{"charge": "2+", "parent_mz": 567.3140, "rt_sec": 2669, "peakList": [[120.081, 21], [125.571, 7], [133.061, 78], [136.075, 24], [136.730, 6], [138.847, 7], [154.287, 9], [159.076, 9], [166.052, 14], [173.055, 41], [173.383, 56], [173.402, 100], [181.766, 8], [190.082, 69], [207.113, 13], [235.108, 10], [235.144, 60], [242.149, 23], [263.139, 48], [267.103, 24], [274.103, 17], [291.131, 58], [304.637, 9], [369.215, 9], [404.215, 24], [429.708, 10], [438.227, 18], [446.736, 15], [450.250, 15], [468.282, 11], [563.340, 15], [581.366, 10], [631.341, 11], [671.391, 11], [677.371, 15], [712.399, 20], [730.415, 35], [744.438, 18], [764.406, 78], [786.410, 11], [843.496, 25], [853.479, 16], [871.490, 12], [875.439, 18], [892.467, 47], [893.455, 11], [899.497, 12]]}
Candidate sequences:
1) YVVGPTLLTGN (confidence 99%)
Mods: none; Theoretical neutral mass: 1132.6128 Da; Intensity explained: 46%; Organism: Ferrimicrobium acidiphilum; Neutral mass: 1132.613 Da; Peptide ends: one end was not made by the enzyme
Fragment ions:
y1 133.061
y2 190.082
y3 291.131
y4 404.215
y9 871.490
b2 263.139
b7 730.415
b8 843.496
y2-NH3 173.055
y3-NH3 274.103
y9-H2O 853.479
b7-H2O 712.399
a2 235.144
int(TG) 159.076
int(GPTL) 369.215
Y immonium 136.075

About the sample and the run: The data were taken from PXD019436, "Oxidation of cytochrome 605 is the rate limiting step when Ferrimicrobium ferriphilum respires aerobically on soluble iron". Origin (species): Ferrimicrobium acidiphilum DSM 19497. Experimental condition: run type: fraction series; strain: DSM 19497; material: cells; fraction: basic reverse phase fraction 12. Protease for the digest: trypsin. The instrument was Orbitrap Fusion, and the fragmentation method was HCD.